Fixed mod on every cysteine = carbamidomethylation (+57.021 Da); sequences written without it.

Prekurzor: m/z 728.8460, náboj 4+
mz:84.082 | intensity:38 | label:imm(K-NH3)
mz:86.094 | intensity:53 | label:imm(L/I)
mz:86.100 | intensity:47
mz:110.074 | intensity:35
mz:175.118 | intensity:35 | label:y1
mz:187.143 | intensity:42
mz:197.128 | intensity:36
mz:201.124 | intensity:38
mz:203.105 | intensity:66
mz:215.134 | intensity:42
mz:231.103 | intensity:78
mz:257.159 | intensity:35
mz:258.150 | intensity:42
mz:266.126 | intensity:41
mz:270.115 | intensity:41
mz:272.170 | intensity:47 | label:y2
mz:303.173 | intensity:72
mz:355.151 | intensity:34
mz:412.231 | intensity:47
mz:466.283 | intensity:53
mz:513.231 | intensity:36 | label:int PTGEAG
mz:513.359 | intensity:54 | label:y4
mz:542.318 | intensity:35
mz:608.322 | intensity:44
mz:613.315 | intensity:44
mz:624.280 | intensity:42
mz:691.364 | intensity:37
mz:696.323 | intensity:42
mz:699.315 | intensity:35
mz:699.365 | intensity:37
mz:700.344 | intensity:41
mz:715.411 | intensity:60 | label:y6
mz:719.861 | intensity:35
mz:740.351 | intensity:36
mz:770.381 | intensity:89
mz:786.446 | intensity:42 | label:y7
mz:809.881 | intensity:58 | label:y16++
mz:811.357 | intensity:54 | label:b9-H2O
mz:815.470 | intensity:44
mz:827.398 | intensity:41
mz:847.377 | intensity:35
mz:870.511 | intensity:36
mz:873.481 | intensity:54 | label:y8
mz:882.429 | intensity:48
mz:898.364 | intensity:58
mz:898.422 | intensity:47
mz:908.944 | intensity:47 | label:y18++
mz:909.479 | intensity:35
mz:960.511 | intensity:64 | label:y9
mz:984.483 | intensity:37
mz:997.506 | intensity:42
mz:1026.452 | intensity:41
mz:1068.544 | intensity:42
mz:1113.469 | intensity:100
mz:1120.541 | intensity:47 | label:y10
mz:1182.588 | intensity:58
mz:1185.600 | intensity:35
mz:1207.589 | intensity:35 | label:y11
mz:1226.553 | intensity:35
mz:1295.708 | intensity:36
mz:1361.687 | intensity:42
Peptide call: GTEAGQVGEPGIPTGEAGPSCSSASDKLPR, probability 90%
PTMs: only the fixed ones
Precursor mass error: -2.4 ppm
Intensity explained: 26%
Backbone bonds with an ion: 11 of 29
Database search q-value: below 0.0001
Source protein: Protein phosphatase 1G (PPM1G, O15355)
Position in protein: 221-250
Stretches of unproven order: G1-I12, P13-T14, G15-P19, S25-D26, K27-L28

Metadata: Species of origin: Homo sapiens. Sample details: material: induced pluripotent stem cells; strain: 32R1-P32. The digesting enzyme was trypsin. Data were collected on TripleTOF 5600.